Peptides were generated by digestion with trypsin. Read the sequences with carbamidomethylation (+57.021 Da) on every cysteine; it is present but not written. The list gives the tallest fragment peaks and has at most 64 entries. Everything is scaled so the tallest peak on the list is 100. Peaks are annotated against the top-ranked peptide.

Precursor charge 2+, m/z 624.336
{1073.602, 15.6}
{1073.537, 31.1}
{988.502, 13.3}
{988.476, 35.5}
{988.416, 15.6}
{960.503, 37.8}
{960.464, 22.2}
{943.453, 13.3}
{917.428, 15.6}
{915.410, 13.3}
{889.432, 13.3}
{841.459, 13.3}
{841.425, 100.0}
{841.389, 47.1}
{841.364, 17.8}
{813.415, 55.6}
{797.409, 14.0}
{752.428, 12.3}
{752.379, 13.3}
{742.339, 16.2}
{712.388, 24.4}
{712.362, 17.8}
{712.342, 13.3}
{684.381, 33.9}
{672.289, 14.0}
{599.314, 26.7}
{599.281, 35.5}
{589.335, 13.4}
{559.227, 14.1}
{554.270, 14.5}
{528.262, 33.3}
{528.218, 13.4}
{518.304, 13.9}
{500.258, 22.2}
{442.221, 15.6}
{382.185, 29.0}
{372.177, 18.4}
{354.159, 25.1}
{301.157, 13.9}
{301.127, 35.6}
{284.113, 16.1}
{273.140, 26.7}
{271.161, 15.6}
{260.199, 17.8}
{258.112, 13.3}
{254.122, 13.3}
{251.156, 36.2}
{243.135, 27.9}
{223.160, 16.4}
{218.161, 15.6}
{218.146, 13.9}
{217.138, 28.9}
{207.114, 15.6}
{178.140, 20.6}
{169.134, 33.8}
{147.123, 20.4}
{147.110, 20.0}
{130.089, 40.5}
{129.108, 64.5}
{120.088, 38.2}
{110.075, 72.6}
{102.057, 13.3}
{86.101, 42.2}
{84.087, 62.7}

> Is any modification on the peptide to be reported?
No modification to report.

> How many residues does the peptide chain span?
It contains 10 residues.

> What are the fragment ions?
147.110  y_1
260.199  y_2
271.161  b_2
528.262  b_4
599.281  b_5
712.362  b_6
841.425  b_7
988.476  b_8
130.089  y_1-NH3
518.304  y_4-H2O
960.503  y_8-NH3
254.122  b_2-NH3
382.185  b_3-NH3
500.258  a_4
684.381  a_6
813.415  a_7
102.057  imm E

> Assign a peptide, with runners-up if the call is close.
NRQEALEFLK
Est. probability: 99%
Other possibilities: none

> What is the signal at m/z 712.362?
Peak at m/z 712.362, assigned b_6: the first 6 residues (NRQEAL), charge 1+.